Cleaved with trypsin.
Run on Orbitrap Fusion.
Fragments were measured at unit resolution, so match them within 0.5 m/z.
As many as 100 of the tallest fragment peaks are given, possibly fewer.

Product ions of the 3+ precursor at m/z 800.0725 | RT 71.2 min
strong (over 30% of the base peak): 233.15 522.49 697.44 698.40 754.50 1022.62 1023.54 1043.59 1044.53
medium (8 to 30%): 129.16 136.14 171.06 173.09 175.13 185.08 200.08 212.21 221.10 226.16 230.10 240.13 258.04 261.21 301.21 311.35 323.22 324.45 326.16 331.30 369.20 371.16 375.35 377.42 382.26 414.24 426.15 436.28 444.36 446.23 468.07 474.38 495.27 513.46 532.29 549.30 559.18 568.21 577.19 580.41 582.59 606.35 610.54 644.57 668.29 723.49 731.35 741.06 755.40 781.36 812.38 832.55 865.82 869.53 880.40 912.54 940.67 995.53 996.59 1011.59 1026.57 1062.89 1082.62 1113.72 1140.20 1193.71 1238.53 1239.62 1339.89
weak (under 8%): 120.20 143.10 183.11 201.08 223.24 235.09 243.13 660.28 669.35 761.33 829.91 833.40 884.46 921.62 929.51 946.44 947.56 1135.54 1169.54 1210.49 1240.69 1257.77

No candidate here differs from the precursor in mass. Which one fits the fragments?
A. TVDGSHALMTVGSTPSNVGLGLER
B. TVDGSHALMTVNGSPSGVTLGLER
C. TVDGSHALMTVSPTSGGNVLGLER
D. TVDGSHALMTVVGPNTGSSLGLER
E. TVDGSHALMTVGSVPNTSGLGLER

E, peptide TVDGSHALMTVGSVPNTSGLGLER. Series b and y, matched ions: 9 for A, 7 for B, 7 for C, 9 for D and 14 for E.

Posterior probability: 0.98
Matched peaks:
ion	m/z
y10	1043.59
y10 iso1	1044.53
y10^2+	522.49
y1	175.13
b8	781.36
y10-17	1026.57
b7	668.29
y4	474.38
y8	832.55
b9	912.54
b10-18	995.53
a2	173.09
y7	731.35
y9	946.44
y9-17	929.51
y8 iso1	833.40
b2-18	183.11
b12	1169.54
a9	884.46